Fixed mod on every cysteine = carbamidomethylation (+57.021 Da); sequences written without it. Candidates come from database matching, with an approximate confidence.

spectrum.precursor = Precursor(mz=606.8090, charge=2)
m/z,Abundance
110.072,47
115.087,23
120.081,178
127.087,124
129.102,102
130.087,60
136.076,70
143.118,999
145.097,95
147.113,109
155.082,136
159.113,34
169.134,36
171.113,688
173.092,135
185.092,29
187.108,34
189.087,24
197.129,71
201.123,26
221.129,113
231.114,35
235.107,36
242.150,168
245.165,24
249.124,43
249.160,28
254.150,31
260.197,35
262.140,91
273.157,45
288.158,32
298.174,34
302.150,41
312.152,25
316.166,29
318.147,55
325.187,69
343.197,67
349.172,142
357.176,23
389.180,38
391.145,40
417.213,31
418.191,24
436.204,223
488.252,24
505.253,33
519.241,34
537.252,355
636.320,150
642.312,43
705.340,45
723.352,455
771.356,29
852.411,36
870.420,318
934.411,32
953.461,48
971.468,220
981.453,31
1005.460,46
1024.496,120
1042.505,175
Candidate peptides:
* GLATFSVTSSDK (99%)
Mods: none | Precursor mass error: +0.1 ppm | Matched intensity: 84% | Cleavages seen: 10 of 11 | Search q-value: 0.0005 | Residues the ladder does not order: G1-L2
Peak labels:
ion	m/z
imm. F	120.081
y1-H2O	129.102
y1-NH3	130.087
a2	143.118
internal AT-CO	145.097
y1	147.113
internal AT-H2O	155.082
internal SV-CO	159.113
b2	171.113
internal AT	173.092
internal SV	187.108
internal TS	189.087
internal VT	201.123
internal TF-CO	221.129
internal TF-H2O	231.114
internal FS	235.107
b3	242.150
internal TF	249.124
y2	262.140
b4-H2O	325.187
b4	343.197
y3	349.172
internal TSSD	391.145
y4-H2O	418.191
y4	436.204
y5-H2O	519.241
y5	537.252
y6	636.320
y7-H2O	705.340
y7	723.352
y8-H2O	852.411
y8	870.420
y9-H2O	953.461
y9	971.468
y10-H2O	1024.496
y10	1042.505

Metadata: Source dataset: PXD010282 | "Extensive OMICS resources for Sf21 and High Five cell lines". Organisms in this study: Spodoptera frugiperda and Trichoplusia ni. Sample conditions: strain: Sf21; material: cells; extract: tryptic peptides, high pH reversed-phase prefractionated; method: MaxQuant Andromeda peak list, HCD FTMS. enzyme=trypsin. Note that fragments of known charge are reported as if singly charged.